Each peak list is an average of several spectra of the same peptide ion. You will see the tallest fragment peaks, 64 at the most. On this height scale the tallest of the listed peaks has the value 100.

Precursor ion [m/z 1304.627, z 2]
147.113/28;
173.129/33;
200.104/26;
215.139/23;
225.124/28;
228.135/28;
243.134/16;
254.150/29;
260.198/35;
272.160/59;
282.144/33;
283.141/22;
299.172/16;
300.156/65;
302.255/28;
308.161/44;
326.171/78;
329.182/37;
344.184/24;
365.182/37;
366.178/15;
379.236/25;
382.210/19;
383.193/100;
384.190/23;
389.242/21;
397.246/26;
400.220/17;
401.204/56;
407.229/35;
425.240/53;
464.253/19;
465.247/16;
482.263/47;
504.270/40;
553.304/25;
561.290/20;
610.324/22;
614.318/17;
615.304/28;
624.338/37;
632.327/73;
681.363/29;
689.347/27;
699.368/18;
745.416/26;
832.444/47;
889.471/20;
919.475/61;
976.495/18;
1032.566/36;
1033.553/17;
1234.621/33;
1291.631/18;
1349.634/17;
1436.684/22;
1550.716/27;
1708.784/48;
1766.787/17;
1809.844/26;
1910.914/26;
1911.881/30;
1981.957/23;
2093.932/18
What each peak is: 147.113: y1, 260.198: y2, 389.242: y3, 504.270: y4, 632.327: y5, 745.416: y6, 832.444: y7, 919.475: y8, 1032.566: y9, 1234.621: y11, 1349.634: y12, 1436.684: y13, 1550.716: y14, 1708.784: y16, 1809.844: y17, 1910.914: y18, 1981.957: y19, 243.134: b2, 614.318: y5-18, 615.304: y5-17, 225.124: b2-18, 610.324: b5-17, 681.363: b6-17, 215.139: a2, 299.172: int. VQA, 329.182: int. SIQ, 400.220: int. VQAT, 1033.553: y9 M+1
Sequences that fit: {"ELT(prop)VQATTGTNSDSDLSSIQDEIK": "99%"}
Modified residues: propionylation on T3
Backbone bonds with an ion: 18 of 23
Order taken from the database: E1-L2, T3-Q5, G9-T10, S14-D15

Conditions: The biological material was derived from Escherichia coli. The fragments were produced by HCD.